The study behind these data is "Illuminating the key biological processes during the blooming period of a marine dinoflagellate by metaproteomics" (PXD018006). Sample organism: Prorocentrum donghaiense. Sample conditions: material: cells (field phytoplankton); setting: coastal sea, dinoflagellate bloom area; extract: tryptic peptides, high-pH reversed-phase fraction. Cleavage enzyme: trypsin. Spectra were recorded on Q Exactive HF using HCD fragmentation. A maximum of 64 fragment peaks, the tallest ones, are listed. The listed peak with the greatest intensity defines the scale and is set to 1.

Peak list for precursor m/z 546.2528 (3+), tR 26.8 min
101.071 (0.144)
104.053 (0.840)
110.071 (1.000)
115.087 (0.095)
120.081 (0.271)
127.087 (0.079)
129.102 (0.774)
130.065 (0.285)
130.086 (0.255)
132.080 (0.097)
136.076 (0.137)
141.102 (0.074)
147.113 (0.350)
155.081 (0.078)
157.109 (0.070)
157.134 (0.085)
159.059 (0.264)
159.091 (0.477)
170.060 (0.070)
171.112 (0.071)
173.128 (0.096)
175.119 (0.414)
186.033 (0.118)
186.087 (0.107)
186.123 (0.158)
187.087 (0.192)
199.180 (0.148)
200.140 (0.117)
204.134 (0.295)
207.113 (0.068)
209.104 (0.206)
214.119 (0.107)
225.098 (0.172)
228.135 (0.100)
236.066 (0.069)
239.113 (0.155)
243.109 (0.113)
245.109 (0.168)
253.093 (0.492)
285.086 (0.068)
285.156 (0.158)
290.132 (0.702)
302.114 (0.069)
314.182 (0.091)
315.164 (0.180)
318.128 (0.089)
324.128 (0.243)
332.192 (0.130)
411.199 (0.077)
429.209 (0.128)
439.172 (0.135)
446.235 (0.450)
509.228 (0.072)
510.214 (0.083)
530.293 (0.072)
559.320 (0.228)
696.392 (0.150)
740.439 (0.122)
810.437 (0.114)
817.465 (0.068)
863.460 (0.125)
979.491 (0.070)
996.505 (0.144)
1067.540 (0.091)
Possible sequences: {"MWDHAWNHINQGK": "confident, 98%"}
Theoretical neutral mass: 1635.7365 Da
Mass error: +0.1 ppm
Neutral mass: 1635.737 Da
Residues whose order the peaks leave open: M1-W2, D3-H4, W6-H8
Assignments:
110.071 → immonium H
104.053 → immonium M
129.102 → y1-H2O
290.132 → a2
253.093 → internal-DH
159.091 → immonium W
446.235 → y4
147.113 → y1
204.134 → y2
130.086 → y1-NH3
324.128 → internal-DHA
559.320 → y5
209.104 → internal-HA
315.164 → y3-NH3
225.098 → internal-DH-CO
186.123 → y2-H2O
101.071 → immonium Q
996.505 → y8
439.172 → internal-WDH
332.192 → y3
429.209 → y4-NH3
200.140 → internal-IN-CO
243.109 → internal-NQ
186.087 → internal-QG
228.135 → internal-IN
314.182 → y3-H2O
1067.540 → y9
318.128 → b2
510.214 → internal-WDHA
509.228 → internal-HAWN
302.114 → internal-WD